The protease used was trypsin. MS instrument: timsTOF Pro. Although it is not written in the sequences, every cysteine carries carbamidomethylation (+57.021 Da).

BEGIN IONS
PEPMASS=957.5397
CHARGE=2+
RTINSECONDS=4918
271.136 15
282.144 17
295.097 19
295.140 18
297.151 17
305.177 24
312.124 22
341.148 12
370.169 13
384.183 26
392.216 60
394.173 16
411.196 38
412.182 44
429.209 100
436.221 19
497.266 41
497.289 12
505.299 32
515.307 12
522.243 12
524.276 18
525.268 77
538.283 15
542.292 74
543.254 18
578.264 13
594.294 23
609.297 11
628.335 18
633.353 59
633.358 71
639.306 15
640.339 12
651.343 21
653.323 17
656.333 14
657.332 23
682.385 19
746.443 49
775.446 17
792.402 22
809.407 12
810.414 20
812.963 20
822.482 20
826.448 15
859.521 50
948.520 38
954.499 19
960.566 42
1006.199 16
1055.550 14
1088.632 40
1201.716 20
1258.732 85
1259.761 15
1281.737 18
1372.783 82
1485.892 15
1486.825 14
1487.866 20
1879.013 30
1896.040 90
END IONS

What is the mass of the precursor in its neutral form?
1913.065 Da [(m/z − 1.00728) × 2].

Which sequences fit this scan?
SANGVLNGLQTLLQISSAK (prob. 99%)

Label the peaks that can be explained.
{"429.209": "b5", "1258.732": "y12", "1372.783": "y13", "525.268": "b6-NH3", "542.292": "b6", "633.358": "y6", "392.216": "y4", "859.521": "y8", "746.443": "y7", "412.182": "b5-NH3", "960.566": "y9", "1088.632": "y10", "411.196": "b5-H2O", "948.520": "p-H2O++", "505.299": "y5", "305.177": "y3", "812.963": "y16-NH3++", "1201.716": "y11", "954.499": "b10", "1281.737": "b13", "524.276": "b6-H2O", "1485.892": "y14", "639.306": "b7-NH3", "826.448": "b9", "1055.550": "b11", "656.333": "b7", "809.407": "b9-NH3"}